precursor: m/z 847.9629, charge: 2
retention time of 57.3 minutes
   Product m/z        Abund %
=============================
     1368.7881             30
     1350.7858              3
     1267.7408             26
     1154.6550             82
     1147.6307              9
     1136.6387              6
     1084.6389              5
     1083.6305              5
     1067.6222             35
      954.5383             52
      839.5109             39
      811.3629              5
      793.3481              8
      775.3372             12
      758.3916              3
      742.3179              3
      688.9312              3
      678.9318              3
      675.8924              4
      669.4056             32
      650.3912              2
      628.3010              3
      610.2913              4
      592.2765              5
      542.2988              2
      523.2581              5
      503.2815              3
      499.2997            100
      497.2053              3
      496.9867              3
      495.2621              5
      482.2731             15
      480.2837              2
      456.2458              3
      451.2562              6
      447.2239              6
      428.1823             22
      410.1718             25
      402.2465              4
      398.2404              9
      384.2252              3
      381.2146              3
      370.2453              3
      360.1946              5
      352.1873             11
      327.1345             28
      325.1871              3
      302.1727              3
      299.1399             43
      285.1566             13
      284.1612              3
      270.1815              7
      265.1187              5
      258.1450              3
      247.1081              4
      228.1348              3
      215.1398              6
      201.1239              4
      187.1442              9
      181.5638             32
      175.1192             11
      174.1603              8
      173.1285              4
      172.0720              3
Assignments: 175.12 y1; 402.25 y3; 499.30 y4; 669.41 y5; 839.51 y6; 954.54 y7; 1067.62 y8; 1154.66 y9; 1267.74 y10; 1368.79 y11; 327.13 b2; 428.18 b3; 628.30 b5; 482.27 y4-NH3; 1136.64 y9-H2O; 1350.79 y11-H2O; 675.89 y11-H2O²⁺; 410.17 b3-H2O; 523.26 b4-H2O; 610.29 b5-H2O; 299.14 a2; 173.13 internal LS-CO; 187.14 internal TL-CO; 201.12 internal LS; 215.14 internal TL; 228.13 internal GK[Acetyl]; 247.11 internal YT-H2O; 265.12 internal YT; 284.16 internal TLS-H2O; 302.17 internal TLS; 325.19 internal K[Acetyl]PG; 456.25 internal DK[Acetyl]K[Acetyl]
Interpretation: YYTLSLDK[Acetyl]K[Acetyl]PGK[Acetyl]R, 90%
Mods: acetylation on K8, acetylation on K9 and acetylation on K12
Molecular formula: C78H123N19O23
Monoisotopic mass: 1693.9039 Da
Explained intensity: 76%
Cleavages seen: 10 of 12
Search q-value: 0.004
Protein: Cargo-transport protein YPP1 (YPP1, P46951)
Position in protein: 727-739
Organism: Saccharomyces cerevisiae
Order not shown by the fragments: G11-K12

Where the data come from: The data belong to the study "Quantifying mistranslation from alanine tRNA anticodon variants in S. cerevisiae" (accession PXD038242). In terms of species, the sample is from Saccharomyces cerevisiae. Sample conditions: material: cells; medium: medium lacking leucine and uracil. Proteins were proteolysed with trypsin. The spectra come from Orbitrap Eclipse, and fragmentation was by HCD.